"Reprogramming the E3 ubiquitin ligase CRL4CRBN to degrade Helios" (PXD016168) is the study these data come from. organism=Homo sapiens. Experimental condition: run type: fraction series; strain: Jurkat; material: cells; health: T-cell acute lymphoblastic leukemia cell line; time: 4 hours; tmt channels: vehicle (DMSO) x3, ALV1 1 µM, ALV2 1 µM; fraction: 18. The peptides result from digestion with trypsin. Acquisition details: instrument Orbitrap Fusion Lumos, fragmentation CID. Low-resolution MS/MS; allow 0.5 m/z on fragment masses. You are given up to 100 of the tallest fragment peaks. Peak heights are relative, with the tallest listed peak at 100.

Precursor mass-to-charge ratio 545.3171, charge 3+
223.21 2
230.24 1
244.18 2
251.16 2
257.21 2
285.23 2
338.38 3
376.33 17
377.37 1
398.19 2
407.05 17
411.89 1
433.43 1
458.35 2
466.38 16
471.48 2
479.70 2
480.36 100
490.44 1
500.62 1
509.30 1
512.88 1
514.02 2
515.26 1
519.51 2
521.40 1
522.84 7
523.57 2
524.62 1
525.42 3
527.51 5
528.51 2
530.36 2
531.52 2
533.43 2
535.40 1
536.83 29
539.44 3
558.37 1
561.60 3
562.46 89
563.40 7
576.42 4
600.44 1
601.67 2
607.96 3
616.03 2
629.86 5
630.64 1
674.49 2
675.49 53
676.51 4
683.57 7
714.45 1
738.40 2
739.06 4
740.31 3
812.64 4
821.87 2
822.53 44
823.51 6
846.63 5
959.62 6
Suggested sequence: [+229.1629]-MNTVFHIWK[+229.1629] - very high
Mods: a TMT 6/10/11-plex tag on the N-terminus and a TMT 6/10/11-plex tag on K9
Monoisotopic mass: 1632.9216 Da
Cleavages seen: 4 of 8
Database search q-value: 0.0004
Organism: Homo sapiens
Precursor neutral mass: 1632.929 Da
Residues whose order the peaks leave open: M1-T3, V4-F5, H6-I7
Assigned peaks: y1 = 376.33 | y2 = 562.46 | y4 = 812.64 | y4(2+) = 407.05 | b3 = 576.42 | b5 = 822.53 | b7(2+) = 536.83 | b8(2+) = 629.86 | y5(2+) or b6(2+) = 480.36 | y3 or b4 = 675.49 | y1+i = 377.37 | y2+i = 563.40 | b5+i = 823.51